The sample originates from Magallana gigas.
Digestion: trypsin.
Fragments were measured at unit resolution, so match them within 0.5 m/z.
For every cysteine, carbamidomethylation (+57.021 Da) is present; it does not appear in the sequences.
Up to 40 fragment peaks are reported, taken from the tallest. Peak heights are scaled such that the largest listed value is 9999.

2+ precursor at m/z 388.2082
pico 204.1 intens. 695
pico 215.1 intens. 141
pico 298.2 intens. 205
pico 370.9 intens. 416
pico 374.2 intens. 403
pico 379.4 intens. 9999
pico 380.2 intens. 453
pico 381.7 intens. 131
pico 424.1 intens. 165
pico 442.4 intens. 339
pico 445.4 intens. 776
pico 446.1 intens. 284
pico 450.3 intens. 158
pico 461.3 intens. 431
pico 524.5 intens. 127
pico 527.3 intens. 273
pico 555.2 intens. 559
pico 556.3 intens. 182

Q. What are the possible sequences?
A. QWSGLGK [confident, 98%]

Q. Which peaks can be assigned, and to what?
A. y2 = 204.1, y5 = 461.3, b2-17 = 298.2, b5-17 = 555.2, precursor-18^2 = 379.4, b5-17+i = 556.3

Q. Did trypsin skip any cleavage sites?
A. The peptide contains none.

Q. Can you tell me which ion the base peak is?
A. m/z 379.4 is precursor-18^2: the whole peptide after loss of water.

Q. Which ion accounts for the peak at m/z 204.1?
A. Ion: y2. m/z: 204.1. Corresponds to the last 2 residues (GK), charge 1+.

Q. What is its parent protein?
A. Myosin motor domain-containing protein (A0A8W8J2Y8), residues 1466 to 1472; the same sequence is also encoded elsewhere (other genes: 9).